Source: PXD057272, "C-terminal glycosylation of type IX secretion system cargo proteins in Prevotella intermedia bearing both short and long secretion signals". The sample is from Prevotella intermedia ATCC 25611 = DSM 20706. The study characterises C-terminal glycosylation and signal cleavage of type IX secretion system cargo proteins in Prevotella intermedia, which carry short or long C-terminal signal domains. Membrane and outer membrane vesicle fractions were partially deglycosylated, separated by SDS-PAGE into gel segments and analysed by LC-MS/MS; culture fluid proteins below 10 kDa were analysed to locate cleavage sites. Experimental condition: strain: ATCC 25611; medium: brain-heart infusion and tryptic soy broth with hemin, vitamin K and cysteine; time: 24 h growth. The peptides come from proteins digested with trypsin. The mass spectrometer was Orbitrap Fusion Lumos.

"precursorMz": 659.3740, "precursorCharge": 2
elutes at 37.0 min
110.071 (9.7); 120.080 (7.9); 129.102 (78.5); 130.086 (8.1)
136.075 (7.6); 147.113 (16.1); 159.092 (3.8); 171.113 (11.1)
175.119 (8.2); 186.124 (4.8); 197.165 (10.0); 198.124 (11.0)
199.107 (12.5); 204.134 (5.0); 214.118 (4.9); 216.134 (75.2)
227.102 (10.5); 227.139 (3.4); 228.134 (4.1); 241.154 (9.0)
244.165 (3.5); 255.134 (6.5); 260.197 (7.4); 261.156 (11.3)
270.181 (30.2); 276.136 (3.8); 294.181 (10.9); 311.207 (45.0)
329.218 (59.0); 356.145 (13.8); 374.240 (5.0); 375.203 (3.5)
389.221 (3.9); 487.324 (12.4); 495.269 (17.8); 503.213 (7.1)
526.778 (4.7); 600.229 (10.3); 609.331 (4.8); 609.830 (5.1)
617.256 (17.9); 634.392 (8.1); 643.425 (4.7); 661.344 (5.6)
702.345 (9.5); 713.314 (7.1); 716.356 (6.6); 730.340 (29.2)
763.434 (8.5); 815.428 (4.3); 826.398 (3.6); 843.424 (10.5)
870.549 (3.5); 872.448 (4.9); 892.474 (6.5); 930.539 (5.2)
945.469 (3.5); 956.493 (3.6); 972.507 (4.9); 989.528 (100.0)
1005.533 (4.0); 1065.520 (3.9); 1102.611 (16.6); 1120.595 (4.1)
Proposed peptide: SKLPEEFNILK
Probability: 99%
Elemental formula: C61H100N14O18; Monoisotopic mass: 1316.7340 Da; Mass error: -0.4 ppm; Intensity explained: 69%; Observed mass: 1316.733 Da; Residues whose order the peaks leave open: S1-K2
Fragment ions: 120.080 -> F immonium; 129.102 -> y1-18; 130.086 -> y1-17; 147.113 -> y1; 198.124 -> b2-18; 199.107 -> b2-17; 216.134 -> b2; 227.102 -> internal PE; 228.134 -> internal NI; 260.197 -> y2; 311.207 -> b3-18; 329.218 -> b3; 356.145 -> internal PEE; 375.203 -> internal FNI; 487.324 -> y4; 495.269 -> y8^2; 503.213 -> internal PEEF; 617.256 -> internal PEEFN; 634.392 -> y5; 730.340 -> internal PEEFNI; 763.434 -> y6; 892.474 -> y7; 945.469 -> b8; 972.507 -> y8-17; 989.528 -> y8; 1102.611 -> y9